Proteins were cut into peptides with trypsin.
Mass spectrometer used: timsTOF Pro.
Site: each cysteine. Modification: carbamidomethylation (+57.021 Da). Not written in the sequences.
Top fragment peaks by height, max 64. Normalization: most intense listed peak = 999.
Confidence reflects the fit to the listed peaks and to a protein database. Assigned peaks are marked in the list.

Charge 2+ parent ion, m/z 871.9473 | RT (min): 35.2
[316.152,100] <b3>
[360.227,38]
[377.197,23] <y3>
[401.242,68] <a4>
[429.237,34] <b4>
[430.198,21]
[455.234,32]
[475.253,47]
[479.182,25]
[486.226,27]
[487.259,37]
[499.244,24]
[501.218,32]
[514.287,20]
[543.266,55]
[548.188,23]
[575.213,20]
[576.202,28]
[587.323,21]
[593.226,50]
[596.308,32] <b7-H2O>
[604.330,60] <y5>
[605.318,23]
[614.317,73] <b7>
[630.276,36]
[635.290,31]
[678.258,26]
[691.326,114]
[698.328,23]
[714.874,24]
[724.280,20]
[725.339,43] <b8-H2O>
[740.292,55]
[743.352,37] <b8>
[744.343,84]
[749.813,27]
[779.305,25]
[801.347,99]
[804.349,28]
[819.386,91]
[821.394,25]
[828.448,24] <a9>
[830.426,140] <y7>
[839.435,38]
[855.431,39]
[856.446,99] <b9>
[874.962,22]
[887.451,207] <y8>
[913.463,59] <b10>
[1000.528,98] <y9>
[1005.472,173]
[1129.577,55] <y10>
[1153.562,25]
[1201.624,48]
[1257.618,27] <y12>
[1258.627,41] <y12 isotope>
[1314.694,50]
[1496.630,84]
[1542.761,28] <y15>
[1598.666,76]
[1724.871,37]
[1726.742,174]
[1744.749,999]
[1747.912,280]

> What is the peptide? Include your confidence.
LSDIGGAELGPENLETK
Certainty: 99%